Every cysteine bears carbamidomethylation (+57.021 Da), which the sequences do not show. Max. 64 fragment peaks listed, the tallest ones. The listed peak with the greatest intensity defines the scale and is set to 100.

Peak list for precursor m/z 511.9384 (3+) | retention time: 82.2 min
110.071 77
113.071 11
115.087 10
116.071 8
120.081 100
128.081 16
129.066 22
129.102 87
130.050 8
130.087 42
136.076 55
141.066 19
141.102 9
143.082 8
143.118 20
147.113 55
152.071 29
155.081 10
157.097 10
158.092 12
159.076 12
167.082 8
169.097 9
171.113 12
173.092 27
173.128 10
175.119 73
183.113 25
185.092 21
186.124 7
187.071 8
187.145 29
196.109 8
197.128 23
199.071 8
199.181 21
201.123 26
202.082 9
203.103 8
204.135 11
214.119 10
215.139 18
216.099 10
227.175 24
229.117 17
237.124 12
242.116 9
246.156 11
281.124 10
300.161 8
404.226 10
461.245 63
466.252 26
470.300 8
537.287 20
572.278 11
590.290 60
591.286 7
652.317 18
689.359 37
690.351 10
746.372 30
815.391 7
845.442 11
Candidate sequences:
#1 KILDM(ox)EVVEGSAAR: high
Modified residues: oxidation on M5
Calculated monoisotopic mass: 1532.7868 Da
Cleavages seen: 8 of 13
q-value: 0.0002
From protein: Myosin light chain kinase, smooth muscle (MYLK, H0Z1F4)
Observed mass: 1532.793 Da
Marked peaks: 158.092 -> y(1)-NH3; 175.119 -> y(1); 216.099 -> internal GSA; 246.156 -> y(2); 404.226 -> y(4); 461.245 -> y(5); 470.300 -> b(4); 537.287 -> b(9)^2; 572.278 -> y(6)-H2O; 590.290 -> y(6); 689.359 -> y(7); 746.372 -> b(6); 845.442 -> b(7)

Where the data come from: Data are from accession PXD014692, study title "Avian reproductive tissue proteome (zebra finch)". Sample species: Taeniopygia guttata. The study characterises the germline-restricted chromosome (GRC) of the zebra finch and tests whether GRC-linked gene paralogs are translated. Testes from seven males and ovaries from two females were analysed by gel-fractionated shotgun proteomics, searching for peptides specific to GRC-linked versus autosomal paralogs. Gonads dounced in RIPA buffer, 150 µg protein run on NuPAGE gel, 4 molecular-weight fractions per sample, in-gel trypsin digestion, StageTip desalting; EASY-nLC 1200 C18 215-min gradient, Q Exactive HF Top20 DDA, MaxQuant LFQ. Experimental condition: run type: fraction series; extract: RIPA buffer protein extract, SDS-PAGE in-gel tryptic digest. Digestion enzyme: trypsin. Peptide fragmentation: HCD.